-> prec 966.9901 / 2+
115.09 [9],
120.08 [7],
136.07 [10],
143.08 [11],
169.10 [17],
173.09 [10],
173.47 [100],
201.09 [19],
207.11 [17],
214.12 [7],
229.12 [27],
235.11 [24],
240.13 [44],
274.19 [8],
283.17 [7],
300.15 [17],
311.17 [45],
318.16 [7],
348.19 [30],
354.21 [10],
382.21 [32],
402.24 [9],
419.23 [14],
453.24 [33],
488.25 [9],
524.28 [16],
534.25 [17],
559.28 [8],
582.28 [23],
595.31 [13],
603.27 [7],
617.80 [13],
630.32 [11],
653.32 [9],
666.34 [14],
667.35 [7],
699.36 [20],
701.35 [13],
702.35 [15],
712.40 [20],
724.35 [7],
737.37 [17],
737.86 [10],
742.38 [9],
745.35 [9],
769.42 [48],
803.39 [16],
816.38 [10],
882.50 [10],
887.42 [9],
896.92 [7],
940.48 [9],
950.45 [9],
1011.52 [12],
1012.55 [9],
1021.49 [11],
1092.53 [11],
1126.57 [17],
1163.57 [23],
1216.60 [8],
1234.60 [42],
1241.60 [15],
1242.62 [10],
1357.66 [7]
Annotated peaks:
  318.16 y3 +AEV
  699.36 y8
  235.11 b2 +AY
  348.19 b3 +L
  419.23 b4 +A
  534.25 b5 +D
  803.39 b8 +PTA
  950.45 b9 +F
  1021.49 b10 +A
  1092.53 b11 +A
  1163.57 b12 +A
  1234.60 b13 +A
  229.12 y2-H2O
  300.15 y3-H2O
  207.11 a2
  214.12 int. AAA
  240.13 int. AAP
  311.17 int. AAAP
  382.21 int. PAAAA
  453.24 int. PAAAAA
  488.25 int. PTAFA
  559.28 int. PTAFAA
  120.08 Imm-F
  136.07 Imm-Y
Peptide candidates: {"AYLADPTAFAAAAPAAAAAEV": "confident, 99%"}
Modified residues: none | Calculated monoisotopic mass: 1931.9629 Da | Protein: 60S acidic ribosomal protein P0 (ROHU_005327, A0A498NCF3) | Organism: Labeo rohita | Termini: one end was not made by the enzyme

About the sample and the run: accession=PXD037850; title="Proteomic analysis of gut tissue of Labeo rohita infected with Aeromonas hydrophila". Material from Labeo rohita was analysed. Recorded for this sample: material: intestine tissue; treatment: vehicle (PBS injection); time: 48 hours post infection. Cleavage enzyme: trypsin. These are HCD spectra acquired on Orbitrap Fusion.